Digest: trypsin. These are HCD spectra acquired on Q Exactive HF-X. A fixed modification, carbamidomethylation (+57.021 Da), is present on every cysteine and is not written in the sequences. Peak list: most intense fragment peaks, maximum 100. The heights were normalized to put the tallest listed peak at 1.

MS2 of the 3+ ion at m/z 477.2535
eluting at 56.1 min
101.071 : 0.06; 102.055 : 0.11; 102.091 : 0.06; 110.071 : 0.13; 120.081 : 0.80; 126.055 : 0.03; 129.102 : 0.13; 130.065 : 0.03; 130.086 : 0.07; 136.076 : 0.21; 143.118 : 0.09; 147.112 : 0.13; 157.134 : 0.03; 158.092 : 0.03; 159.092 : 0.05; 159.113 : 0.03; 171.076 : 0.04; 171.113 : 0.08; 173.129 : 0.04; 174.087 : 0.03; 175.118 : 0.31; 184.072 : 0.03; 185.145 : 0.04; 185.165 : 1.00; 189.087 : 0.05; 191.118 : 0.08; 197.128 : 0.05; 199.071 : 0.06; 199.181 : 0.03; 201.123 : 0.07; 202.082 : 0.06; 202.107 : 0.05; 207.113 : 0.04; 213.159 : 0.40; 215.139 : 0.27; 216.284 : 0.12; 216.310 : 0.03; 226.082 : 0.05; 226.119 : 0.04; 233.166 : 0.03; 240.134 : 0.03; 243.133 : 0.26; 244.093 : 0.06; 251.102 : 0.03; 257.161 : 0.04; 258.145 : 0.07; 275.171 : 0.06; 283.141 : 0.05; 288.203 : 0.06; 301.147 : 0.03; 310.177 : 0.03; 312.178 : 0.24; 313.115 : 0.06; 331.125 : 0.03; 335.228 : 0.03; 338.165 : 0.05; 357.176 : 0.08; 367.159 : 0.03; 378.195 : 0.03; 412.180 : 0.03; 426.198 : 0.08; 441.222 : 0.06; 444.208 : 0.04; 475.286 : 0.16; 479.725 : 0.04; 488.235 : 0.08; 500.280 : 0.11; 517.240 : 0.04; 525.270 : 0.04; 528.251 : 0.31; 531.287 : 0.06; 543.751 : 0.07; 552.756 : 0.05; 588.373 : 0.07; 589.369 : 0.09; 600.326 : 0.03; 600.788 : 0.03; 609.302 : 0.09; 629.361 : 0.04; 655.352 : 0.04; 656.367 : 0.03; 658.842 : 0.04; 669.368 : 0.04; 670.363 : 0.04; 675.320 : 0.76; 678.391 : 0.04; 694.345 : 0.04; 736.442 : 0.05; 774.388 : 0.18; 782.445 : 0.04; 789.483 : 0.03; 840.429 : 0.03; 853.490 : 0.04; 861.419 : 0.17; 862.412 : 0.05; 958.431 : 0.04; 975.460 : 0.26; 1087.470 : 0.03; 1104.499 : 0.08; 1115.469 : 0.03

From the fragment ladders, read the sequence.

Precursor m/z = 477.2535, charge = 3+, neutral mass = 1428.739 Da.

Start at 19.018 (water plus a proton) and follow the y series from the C-terminus:
y1 175.118: +156.100 = R
y2 312.178: +137.060 = H
y3 441.222: +129.044 = E
y4 528.251: +87.029 = S
y5 675.320: +147.069 = F
y6 774.388: +99.068 = V
y7 861.419: +87.031 = S
y8 975.460: +114.041 = N
y9 1104.499: +129.039 = E
Remaining mass between the last y ion and MH+: 325.25 = a gap (residues unknown)

These steps get as far as (325.25 Da)ENSVFSEHR, leaving the gaps open.

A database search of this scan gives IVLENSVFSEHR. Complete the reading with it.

325.25: IVL, 325.237 by calculation
Calculated mass 1428.736 Da; observed 1428.739 Da.

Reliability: 0.99
Ion assignments: {"185.165": "a2", "120.081": "immonium F", "675.320": "y5", "213.159": "b2", "175.118": "y1", "528.251": "y4", "215.139": "internal LE-CO", "243.133": "internal LE", "975.460": "y8", "312.178": "y2", "774.388": "y6", "861.419": "y7", "110.071": "immonium H", "102.055": "immonium E", "609.302": "y10(2+)", "357.176": "internal LEN", "488.235": "y8(2+)", "1104.499": "y9", "543.751": "y9-H2O(2+)", "313.115": "internal ENS-H2O", "202.082": "internal NS", "244.093": "internal EN", "441.222": "y3", "338.165": "y5(2+)", "283.141": "internal NSV-H2O", "226.082": "internal EN-H2O", "552.756": "y9(2+)", "958.431": "y8-NH3", "479.725": "y8-NH3(2+)", "444.208": "internal LENS", "1087.470": "y9-NH3", "331.125": "internal ENS", "600.788": "y10-NH3(2+)", "174.087": "internal NS-CO", "184.072": "internal NS-H2O", "158.092": "y1-NH3", "301.147": "internal NSV"}